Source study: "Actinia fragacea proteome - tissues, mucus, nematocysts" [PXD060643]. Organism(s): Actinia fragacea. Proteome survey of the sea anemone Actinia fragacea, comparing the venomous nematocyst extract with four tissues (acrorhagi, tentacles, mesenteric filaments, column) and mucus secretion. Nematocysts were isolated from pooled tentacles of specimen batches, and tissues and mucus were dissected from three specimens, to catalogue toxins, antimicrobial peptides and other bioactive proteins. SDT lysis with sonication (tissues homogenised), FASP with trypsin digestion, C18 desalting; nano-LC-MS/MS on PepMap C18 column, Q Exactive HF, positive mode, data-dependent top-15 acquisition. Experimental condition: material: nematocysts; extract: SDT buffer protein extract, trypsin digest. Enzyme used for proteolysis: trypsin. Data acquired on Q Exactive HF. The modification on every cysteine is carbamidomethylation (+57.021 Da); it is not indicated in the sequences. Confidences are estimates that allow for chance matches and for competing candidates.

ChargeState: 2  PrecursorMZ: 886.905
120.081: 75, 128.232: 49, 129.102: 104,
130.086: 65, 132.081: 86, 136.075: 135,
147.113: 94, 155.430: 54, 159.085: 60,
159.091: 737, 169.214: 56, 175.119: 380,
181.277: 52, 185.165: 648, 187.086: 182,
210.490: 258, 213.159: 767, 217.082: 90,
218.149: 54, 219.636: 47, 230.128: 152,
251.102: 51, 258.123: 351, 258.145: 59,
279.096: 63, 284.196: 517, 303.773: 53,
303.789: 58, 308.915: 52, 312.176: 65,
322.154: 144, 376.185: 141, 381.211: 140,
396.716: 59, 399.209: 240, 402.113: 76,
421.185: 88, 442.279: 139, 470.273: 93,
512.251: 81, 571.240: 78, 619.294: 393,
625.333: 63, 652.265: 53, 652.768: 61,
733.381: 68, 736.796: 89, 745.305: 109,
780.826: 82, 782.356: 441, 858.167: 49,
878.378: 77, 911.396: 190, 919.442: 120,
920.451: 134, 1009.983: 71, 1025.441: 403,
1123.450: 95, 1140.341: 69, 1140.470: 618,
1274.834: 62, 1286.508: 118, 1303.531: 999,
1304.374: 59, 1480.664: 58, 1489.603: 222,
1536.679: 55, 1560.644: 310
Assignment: LVAWYDNEYGYSHR, 99%
Elemental formula: C82H109N21O24
Monoisotopic mass: 1771.7954 Da
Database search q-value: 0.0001
Source protein: Glyceraldehyde-3-phosphate dehydrogenase (LOC116300146, A0A6P8I9T7)
Protein positions: 310-323
Precursor neutral mass: 1771.795 Da
Residues whose order the peaks leave open: L1-V2, G10-Y11
Peak identities: {"y1+": 175.12, "y2+": 312.18, "y3+": 399.21, "y5+": 619.29, "y6+": 782.36, "y7+": 911.40, "y8+": 1025.44, "y9+": 1140.47, "y10+": 1303.53, "y10++": 652.27, "y11+": 1489.60, "y11++": 745.31, "y12+": 1560.64, "y12++": 780.83, "b2+": 213.16, "b3+": 284.20, "b4+": 470.27, "y9-NH3+": 1123.45, "y10-NH3+": 1286.51, "y11-NH3++": 736.80, "a2+": 185.17, "a4+": 442.28, "internal AW-CO": 230.13, "internal YS": 251.10, "internal AW": 258.12, "internal YD": 279.10, "internal AWY": 421.19, "Y immonium": 136.08, "W immonium": 159.09, "y10++ isotope": 652.77}